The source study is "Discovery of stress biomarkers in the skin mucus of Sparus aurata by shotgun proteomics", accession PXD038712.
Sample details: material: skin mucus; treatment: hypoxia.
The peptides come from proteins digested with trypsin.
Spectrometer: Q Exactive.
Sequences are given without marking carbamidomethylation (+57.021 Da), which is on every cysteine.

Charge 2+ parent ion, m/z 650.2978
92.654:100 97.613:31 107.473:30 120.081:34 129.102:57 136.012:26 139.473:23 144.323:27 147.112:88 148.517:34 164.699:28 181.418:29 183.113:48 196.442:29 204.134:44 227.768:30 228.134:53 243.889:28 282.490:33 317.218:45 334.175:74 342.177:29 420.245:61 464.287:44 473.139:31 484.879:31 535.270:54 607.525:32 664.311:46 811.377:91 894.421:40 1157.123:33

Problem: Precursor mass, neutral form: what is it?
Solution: That works out to 1298.581 Da: (m/z − 1.00728) × 2.

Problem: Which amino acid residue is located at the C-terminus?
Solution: K = lysine.

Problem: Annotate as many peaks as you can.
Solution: 120.081: Imm-F | 129.102: y1-H2O | 147.112: y1 | 228.134: b2 | 342.177: b3 | 420.245: y4 | 535.270: y5 | 664.311: y6 | 811.377: y7 | 894.421: y8-CH4SO

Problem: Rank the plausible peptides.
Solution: LNNM[+15.9949]FEDSSVK
Posterior probability: 0.99

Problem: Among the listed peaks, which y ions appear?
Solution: y1, y4, y5, y6 and y7.

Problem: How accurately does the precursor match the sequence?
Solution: With a calculated m/z of 650.2979, the error comes to -0.2 ppm.

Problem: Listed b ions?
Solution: b2 and b3.

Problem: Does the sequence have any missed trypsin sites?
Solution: There are none.